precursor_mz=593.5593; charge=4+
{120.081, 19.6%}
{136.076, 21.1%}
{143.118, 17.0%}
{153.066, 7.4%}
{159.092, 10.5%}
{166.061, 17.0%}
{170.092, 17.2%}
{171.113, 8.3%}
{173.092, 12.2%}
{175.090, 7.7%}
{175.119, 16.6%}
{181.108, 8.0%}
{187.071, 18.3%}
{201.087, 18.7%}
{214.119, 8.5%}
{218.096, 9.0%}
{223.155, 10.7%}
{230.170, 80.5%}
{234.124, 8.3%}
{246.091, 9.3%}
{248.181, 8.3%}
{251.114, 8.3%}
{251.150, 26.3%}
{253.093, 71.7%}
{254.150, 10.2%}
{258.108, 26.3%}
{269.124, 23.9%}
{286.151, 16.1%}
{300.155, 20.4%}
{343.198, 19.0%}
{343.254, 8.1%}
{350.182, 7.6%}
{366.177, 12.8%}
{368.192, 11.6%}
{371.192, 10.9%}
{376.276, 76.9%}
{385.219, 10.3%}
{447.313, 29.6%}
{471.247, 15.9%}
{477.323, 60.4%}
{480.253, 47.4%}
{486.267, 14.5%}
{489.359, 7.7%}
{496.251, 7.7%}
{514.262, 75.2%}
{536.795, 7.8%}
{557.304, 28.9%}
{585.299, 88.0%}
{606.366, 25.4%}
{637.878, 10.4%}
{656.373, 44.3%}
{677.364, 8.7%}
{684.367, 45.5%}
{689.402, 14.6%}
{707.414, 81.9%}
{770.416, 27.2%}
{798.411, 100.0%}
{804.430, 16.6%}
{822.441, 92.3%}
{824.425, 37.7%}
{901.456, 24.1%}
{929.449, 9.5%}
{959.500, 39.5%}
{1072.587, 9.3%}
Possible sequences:
  ERVEAVNMAEGIIHDTETK(+229.16) | very high
Mods: a TMT 6/10/11-plex tag on K19
Calculated monoisotopic mass: 2370.2052 Da
Error: +1.2 ppm
Explained intensity: 83%
Bonds covered: 14 of 18
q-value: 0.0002
From protein: Stress-70 protein, mitochondrial (Hspa9, P38647)
Location: 577-595
Protein's organism: Mus musculus
Neutral mass: 2370.208 Da
Order taken from the database: E1-R2, A9-I12
Fragment ions: 143.118 is int AV-CO | 171.113 is int AV | 173.092 is int EA-CO | 187.071 is int EG | 201.087 is int EA | 214.119 is int VN | 218.096 is int NM-CO | 223.155 is int IH-CO | 230.170 is tag ion | 246.091 is int NM | 251.150 is int IH | 253.093 is int HD | 258.108 is int AEG | 269.124 is b2-NH3 | 286.151 is b2 | 300.155 is int VEA | 366.177 is int IHD | 368.192 is b3-NH3 | 371.192 is int AEGI | 376.276 is y1 | 385.219 is b3 | 471.247 is y6-H2O 2+ | 477.323 is y2 | 480.253 is y6 2+ | 486.267 is a4 | 496.251 is b4-H2O | 514.262 is b4 | 536.795 is y7 2+ | 557.304 is a5 | 585.299 is b5 | 606.366 is y3 | 656.373 is a6 | 677.364 is y10-H2O 2+ | 684.367 is b6 | 689.402 is y4-H2O | 707.414 is y4 | 770.416 is a7 | 798.411 is b7 | 804.430 is y5-H2O | 822.441 is y5 | 901.456 is a8 | 929.449 is b8 | 959.500 is y6 | 1072.587 is y7

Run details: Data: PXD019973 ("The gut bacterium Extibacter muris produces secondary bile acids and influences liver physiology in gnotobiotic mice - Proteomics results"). The specimen is from Mus musculus. Experimental condition: material: liver. Peptides were produced with trypsin as the protease. Instrument: Q Exactive HF.